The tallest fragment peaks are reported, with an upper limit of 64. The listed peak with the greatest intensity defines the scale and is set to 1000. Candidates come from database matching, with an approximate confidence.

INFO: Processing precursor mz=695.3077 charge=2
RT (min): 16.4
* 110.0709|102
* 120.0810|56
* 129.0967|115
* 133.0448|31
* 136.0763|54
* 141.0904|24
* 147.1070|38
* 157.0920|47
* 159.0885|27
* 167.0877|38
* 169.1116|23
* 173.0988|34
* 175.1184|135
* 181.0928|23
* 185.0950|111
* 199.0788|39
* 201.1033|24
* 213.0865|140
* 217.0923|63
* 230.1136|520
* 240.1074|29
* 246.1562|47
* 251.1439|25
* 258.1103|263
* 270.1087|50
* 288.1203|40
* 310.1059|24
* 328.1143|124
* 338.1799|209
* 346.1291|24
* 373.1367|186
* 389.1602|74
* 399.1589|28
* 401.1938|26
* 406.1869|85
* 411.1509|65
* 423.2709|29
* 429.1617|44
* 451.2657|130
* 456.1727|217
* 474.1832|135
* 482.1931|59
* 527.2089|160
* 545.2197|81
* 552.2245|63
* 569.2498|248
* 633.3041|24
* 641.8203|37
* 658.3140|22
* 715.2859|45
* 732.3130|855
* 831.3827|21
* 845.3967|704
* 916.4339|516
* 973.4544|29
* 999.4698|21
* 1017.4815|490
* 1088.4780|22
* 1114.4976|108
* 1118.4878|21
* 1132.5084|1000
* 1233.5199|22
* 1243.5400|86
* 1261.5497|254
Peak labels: 175.12 y1+ | 246.16 y2+ | 406.19 y3+ | 569.25 y4+ | 732.31 y5+ | 845.40 y6+ | 916.43 y7+ | 1017.48 y8+ | 1132.51 y9+ | 1261.55 y10+ | 258.11 b2+ | 373.14 b3+ | 474.18 b4+ | 545.22 b5+ | 389.16 y3-NH3+ | 552.22 y4-NH3+ | 715.29 y5-NH3+ | 999.47 y8-H2O+ | 1114.50 y9-H2O+ | 1243.54 y10-H2O+ | 456.17 b4-H2O+ | 527.21 b5-H2O+ | 230.11 a2+ | 270.11 internal-DTA-H2O | 288.12 internal-DTA | 136.08 Y immonium
Shortlist:
* (+57.02)-AEDTAIYYC(+57.02)AR (very likely)
Precursor error: -1.6 ppm
Bonds covered: 10 of 10
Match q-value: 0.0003
Observed mass: 1388.601 Da
Order not fixed by the main ion series: none

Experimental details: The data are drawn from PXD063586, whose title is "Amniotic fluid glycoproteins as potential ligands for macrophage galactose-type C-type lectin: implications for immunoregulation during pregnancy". The sample analysed here came from Homo sapiens. The study tests whether human amniotic fluid glycoproteins bind the macrophage galactose-type C-type lectin (MGL, CLEC10A), a possible immunoregulatory route during pregnancy. Amniotic fluid proteins were isolated by MGL pull-down and by the GalNAc-binding lectins WFL and VVL, and identified by LC-MS/MS. MGL-isolated proteins were also separated by gel into fractions. The sample: material: amniotic fluid. Protein digestion was performed with trypsin. The mass spectrometer used for acquisition was Orbitrap Exploris 480.